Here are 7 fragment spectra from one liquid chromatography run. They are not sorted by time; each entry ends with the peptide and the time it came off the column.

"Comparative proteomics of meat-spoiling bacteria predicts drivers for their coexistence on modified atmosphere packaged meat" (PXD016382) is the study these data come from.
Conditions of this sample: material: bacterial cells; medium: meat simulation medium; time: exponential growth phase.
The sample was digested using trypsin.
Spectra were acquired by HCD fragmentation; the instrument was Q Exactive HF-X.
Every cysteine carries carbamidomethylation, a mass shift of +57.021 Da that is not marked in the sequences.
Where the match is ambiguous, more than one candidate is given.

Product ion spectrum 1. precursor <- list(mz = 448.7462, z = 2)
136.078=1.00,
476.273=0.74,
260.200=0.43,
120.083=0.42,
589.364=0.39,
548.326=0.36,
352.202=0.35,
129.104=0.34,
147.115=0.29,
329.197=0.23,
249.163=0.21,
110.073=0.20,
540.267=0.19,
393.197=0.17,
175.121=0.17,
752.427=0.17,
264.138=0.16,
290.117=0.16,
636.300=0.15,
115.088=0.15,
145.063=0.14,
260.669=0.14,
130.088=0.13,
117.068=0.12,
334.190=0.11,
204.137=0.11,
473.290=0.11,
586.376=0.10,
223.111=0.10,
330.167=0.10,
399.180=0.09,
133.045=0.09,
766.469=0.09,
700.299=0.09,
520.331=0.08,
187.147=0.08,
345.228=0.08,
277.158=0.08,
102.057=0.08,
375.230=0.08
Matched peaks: 136.08 [imm Y], 476.27 [y4+], 260.20 [y2+], 589.36 [y5+], 129.10 [y1-H2O+], 147.12 [y1+], 249.16 [internal-YI-CO], 752.43 [y6+], 290.12 [b3-H2O+], 145.06 [b2+], 130.09 [y1-NH3+], 117.07 [a2+], 277.16 [internal-YI], 375.23 [y3+]
Likeliest peptide: GSYITDIK
Certainty: 99%
Probably co-isolated: TLHPVPCFAM(+15.99)R (3+, m/z 448.90): 175.12 [y1+], 352.20 [b3+], 393.20 [y3+], 540.27 [y4+], 548.33 [b5+], 700.30 [y5+]
RT: 38.8 min

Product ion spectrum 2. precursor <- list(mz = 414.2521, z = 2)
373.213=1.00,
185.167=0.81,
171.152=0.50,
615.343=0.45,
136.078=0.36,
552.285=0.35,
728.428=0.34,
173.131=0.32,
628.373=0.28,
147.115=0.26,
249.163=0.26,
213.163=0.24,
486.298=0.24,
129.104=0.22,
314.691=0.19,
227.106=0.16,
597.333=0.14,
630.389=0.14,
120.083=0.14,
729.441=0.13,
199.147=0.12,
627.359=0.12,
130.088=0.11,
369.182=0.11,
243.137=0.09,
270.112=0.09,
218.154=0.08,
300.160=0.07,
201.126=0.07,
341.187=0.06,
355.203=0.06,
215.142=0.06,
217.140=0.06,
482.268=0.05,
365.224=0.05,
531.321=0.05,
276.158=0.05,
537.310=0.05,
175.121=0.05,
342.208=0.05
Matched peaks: 373.21 [y3+], 185.17 [a2+], 615.34 [y5+], 728.43 [y6+], 147.12 [y1+], 213.16 [b2+], 486.30 [y4+], 129.10 [y1-H2O+], 227.11 [internal-PE], 597.33 [y5-H2O+], 130.09 [y1-NH3+], 243.14 [internal-LE], 355.20 [y3-H2O+], 215.14 [internal-LE-CO], 276.16 [y2+], 342.21 [b3+]
Likeliest peptide: VLELPEK
Certainty: 99%
RT: 39.6 min

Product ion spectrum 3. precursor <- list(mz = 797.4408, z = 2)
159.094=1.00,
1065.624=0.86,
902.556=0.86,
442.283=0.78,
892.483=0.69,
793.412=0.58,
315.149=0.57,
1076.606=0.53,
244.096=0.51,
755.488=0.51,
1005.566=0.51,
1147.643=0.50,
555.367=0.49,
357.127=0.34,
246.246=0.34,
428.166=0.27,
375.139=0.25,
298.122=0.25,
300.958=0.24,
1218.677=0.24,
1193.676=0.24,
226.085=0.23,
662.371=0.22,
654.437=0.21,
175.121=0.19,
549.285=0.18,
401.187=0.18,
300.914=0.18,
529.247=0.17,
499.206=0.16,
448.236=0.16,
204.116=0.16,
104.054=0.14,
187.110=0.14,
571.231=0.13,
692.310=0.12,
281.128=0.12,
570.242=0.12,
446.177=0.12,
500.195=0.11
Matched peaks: 159.09 [imm W], 1065.62 [y9+], 902.56 [y8+], 442.28 [y4+], 315.15 [internal-WQ], 755.49 [y7+], 555.37 [y5+], 1193.68 [y10+], 654.44 [y6+], 175.12 [y1+], 401.19 [b3+], 529.25 [b4+], 187.11 [a2+], 692.31 [b5+]
Likeliest peptide: DVWQYFTVLPGIR
Certainty: 90%
Probably co-isolated: ENMAAALVMLTSWR (2+, m/z 796.91): 244.10 [b2+], 375.14 [b3+], 446.18 [b4+], 448.24 [y3+], 549.29 [y4+], 662.37 [y5+], 793.41 [y6+], 892.48 [y7+], 1005.57 [y8+], 1076.61 [y9+], 1147.64 [y10+], 1218.68 [y11+]
RT: 67.2 min

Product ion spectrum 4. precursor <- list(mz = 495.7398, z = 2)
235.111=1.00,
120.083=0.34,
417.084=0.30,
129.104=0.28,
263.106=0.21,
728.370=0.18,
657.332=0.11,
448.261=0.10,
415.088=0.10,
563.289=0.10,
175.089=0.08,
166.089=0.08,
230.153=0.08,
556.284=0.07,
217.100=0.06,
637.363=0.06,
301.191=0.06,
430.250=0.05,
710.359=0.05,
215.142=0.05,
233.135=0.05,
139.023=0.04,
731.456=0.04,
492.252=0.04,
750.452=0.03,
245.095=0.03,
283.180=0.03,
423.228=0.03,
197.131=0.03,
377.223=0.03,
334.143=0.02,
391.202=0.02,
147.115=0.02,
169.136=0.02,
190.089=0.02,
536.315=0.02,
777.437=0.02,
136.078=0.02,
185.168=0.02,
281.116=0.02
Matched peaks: 235.11 [a2+], 120.08 [imm F], 263.11 [b2+], 728.37 [y6+], 657.33 [y5+], 448.26 [internal-FATK], 563.29 [b5+], 166.09 [y1+], 230.15 [internal-TK], 556.28 [y4+], 301.19 [internal-ATK], 710.36 [b6+], 492.25 [internal-TKFD], 245.10 [b2-H2O+], 283.18 [internal-ATK-H2O], 377.22 [internal-TKF], 334.14 [b3+], 391.20 [internal-KFD], 281.12 [y2+]
Likeliest peptide: DFATKFDF
Certainty: 99%
RT: 54.9 min

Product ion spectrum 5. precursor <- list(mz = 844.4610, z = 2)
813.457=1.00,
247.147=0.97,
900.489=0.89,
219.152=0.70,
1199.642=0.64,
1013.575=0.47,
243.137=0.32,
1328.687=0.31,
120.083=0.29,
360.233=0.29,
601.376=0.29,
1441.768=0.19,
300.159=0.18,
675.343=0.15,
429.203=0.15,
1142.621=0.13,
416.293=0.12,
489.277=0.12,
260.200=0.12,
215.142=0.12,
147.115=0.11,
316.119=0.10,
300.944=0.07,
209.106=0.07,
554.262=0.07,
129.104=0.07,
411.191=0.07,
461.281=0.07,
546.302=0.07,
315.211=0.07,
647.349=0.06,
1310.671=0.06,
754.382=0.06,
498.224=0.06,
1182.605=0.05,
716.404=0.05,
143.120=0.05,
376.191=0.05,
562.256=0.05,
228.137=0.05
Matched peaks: 813.46 [y8+], 247.15 [b2+], 900.49 [y9+], 219.15 [a2+], 1199.64 [y12+], 1013.58 [y10+], 243.14 [internal-LE], 1328.69 [y13+], 120.08 [imm F], 360.23 [b3+], 601.38 [y6+], 1441.77 [y14+], 300.16 [internal-LEG], 675.34 [b6+], 429.20 [internal-LEGE], 1142.62 [y11+], 416.29 [y4+], 489.28 [b4+], 260.20 [y2+], 215.14 [internal-LE-CO], 147.12 [y1+], 316.12 [internal-EGE], 554.26 [internal-PDGQGV], 129.10 [y1-H2O+], 461.28 [a4+], 546.30 [b5+], 647.35 [a6+], 1310.67 [y13-H2O+], 1182.61 [y12-NH3+], 716.40 [y7+]
Likeliest peptide: FVLEGELSPDGQGVIK
Certainty: 99%
RT: 53.1 min

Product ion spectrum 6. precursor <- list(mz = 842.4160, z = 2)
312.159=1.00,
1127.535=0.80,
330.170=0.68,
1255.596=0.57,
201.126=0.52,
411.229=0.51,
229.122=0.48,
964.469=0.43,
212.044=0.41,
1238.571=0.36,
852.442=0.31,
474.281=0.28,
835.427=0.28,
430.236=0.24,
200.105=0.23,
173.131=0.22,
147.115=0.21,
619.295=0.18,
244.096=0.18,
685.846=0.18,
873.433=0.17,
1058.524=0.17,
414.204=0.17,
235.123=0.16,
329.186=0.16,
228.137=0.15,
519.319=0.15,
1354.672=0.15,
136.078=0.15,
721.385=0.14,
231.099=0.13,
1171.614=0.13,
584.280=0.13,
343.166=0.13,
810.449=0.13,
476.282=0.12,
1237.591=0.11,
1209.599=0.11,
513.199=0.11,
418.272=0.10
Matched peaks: 312.16 [b3-H2O+], 1127.54 [y10+], 330.17 [b3+], 1255.60 [y11+], 201.13 [a2+], 411.23 [b4-H2O+], 229.12 [b2+], 964.47 [y9+], 1238.57 [y11-NH3+], 835.43 [y8+], 147.12 [y1+], 619.30 [y11-H2O++], 244.10 [internal-EN], 329.19 [internal-TVQ], 228.14 [internal-VQ], 519.32 [y5+], 1354.67 [y12+], 136.08 [imm Y], 721.39 [y7+], 1237.59 [y11-H2O+], 418.27 [y4+]
Likeliest peptide: DLTVQYENSDTSALK
Certainty: 99%
RT: 43.0 min

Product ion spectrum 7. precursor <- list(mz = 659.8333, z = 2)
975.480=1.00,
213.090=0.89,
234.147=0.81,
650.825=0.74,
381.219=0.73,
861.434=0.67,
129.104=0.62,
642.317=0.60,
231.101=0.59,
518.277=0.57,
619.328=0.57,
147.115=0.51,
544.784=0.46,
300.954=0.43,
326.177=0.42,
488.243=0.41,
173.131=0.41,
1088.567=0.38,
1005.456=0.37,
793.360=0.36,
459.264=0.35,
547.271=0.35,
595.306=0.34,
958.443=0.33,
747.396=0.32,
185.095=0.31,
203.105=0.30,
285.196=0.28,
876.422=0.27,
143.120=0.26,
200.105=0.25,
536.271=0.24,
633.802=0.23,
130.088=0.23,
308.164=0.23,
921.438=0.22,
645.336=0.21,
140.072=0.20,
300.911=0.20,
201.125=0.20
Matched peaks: 975.48 [y8+], 213.09 [b2-H2O+], 234.15 [y2+], 650.83 [precursor-H2O++], 381.22 [y3+], 861.43 [y7+], 129.10 [y1-H2O+], 231.10 [b2+], 518.28 [y4+], 619.33 [y5+], 147.12 [y1+], 544.78 [y9++], 326.18 [b3-H2O+], 488.24 [y8++], 1088.57 [y9+], 595.31 [y10++], 958.44 [y8-NH3+], 747.40 [y6+], 203.11 [a2+], 536.27 [y9-NH3++], 130.09 [y1-NH3+]
Likeliest peptide: ETLNNQTHFSK
Certainty: 99%
RT: 27.8 min